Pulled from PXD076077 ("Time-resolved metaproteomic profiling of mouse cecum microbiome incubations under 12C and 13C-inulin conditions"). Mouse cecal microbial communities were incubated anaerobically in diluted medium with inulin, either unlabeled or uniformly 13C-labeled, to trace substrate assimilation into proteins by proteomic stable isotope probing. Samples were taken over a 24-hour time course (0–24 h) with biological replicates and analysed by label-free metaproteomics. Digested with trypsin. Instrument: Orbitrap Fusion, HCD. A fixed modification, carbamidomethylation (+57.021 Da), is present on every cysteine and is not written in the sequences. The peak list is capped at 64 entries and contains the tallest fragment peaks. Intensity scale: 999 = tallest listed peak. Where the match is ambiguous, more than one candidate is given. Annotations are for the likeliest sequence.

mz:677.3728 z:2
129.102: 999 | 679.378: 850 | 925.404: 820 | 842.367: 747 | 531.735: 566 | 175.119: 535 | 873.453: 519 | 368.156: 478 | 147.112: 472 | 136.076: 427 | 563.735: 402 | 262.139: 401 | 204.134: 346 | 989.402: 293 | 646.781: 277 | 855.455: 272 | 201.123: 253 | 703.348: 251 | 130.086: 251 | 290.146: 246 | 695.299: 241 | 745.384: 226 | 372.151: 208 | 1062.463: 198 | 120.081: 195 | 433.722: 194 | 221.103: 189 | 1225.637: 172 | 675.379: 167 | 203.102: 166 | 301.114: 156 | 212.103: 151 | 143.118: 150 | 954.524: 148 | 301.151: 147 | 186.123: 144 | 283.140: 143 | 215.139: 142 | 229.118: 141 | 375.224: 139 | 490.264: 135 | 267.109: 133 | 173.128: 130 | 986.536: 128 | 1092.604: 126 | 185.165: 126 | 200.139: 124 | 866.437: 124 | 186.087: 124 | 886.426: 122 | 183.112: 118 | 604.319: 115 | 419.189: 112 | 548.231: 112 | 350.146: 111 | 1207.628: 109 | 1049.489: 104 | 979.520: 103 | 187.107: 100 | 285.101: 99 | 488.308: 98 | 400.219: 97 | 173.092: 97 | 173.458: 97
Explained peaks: {"129.102": "y1-H2O+", "130.086": "y1-NH3+", "147.112": "y1+", "186.123": "b2+", "262.139": "y2+", "283.140": "b3-H2O+", "301.151": "b3+", "350.146": "internal THE-H2O", "368.156": "internal THE", "375.224": "y3+", "400.219": "b4+", "433.722": "b8++", "488.308": "y4+", "490.264": "b9++", "604.319": "b11++", "855.455": "y7+", "866.437": "b8+", "954.524": "y8+", "979.520": "b9+", "1092.604": "b10+", "1207.628": "b11+", "1225.637": "y11+"}
Hits:
- KGDVVTHELLDK: tentative
- KGDVVTHEILDK: tentative